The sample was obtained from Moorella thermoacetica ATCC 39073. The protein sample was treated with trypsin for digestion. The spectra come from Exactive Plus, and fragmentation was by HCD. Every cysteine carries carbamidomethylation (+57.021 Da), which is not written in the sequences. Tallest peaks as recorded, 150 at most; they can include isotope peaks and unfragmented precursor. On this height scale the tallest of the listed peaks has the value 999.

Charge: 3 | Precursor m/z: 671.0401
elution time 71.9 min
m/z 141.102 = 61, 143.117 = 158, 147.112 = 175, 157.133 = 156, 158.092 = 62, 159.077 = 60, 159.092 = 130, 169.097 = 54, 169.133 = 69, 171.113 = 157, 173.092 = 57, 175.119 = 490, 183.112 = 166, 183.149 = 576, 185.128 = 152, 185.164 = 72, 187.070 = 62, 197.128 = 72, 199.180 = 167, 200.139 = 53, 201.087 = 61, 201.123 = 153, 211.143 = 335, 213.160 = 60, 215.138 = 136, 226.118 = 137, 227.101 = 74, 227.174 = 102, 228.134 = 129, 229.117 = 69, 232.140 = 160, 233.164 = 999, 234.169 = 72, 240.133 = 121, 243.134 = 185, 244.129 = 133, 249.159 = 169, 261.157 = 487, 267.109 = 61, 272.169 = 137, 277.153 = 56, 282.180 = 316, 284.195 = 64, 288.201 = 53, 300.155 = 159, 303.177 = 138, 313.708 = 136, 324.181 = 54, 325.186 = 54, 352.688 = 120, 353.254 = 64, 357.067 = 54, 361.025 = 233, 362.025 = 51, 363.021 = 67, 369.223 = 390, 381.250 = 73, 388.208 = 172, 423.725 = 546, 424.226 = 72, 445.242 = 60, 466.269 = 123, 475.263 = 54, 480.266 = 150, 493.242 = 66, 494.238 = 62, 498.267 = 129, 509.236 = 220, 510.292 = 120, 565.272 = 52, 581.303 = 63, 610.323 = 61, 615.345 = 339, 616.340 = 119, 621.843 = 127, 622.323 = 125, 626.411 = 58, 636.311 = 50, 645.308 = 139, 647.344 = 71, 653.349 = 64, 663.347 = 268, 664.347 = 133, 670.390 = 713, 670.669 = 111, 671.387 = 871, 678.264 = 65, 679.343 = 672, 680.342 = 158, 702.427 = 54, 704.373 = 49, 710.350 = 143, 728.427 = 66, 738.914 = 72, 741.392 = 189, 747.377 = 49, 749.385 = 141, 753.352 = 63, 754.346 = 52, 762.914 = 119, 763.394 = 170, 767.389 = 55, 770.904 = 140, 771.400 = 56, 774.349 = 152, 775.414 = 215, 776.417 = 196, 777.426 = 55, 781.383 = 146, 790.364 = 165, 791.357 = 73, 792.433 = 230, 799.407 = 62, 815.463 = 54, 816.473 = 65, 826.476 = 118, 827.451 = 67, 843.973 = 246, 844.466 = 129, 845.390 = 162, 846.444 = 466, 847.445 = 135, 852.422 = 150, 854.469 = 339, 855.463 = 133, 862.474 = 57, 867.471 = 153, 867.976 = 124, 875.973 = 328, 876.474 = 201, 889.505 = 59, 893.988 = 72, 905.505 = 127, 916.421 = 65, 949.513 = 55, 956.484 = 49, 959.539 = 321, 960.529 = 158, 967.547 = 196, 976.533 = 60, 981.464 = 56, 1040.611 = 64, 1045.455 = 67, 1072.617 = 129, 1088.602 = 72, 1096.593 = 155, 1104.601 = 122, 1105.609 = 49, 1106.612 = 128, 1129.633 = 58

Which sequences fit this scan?
#1 LFPLAVEHGAALIGLTM[Oxidation]NK (prob. 0.99)

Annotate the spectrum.
147.112: y1
233.164: a2
234.169: a2 iso1
244.129: y2-NH3
261.157: b2
282.180: int PLA
284.195: int LAV
300.155: int AVE
381.250: int PLAV
388.208: y7-NH3^2
445.242: b8-H2O^2
480.266: y9-NH3^2
509.236: y4
510.292: int PLAVE
615.345: y6-CH4SO
622.323: y5
647.344: int PLAVEH
679.343: y6
680.342: y6 iso1
728.427: y7-CH4SO
738.914: y15-CH4SO^2
770.904: y15^2
771.400: y15^2 iso1
775.414: y7-NH3
776.417: y7-NH3 iso1
777.426: y7-NH3 iso2
792.433: y7
827.451: y16^2
867.471: y17-NH3^2
867.976: y17-NH3^2 iso1
875.973: b17^2
876.474: b17^2 iso1
889.505: b8-H2O
905.505: y8
949.513: y18^2
959.539: y9-NH3
976.533: y9
1040.611: y11-CH4SO
1088.602: b11-H2O
1104.601: y11
1105.609: y11 iso1
1106.612: b11

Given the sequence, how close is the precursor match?
Expected m/z 671.0397; deviation +0.6 ppm.

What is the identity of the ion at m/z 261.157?
What appears at m/z 261.157 is b2, namely the first 2 residues (LF), charge 1+.

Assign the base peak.
m/z 233.164: a2, the first 2 residues (LF), charge 1+, minus CO.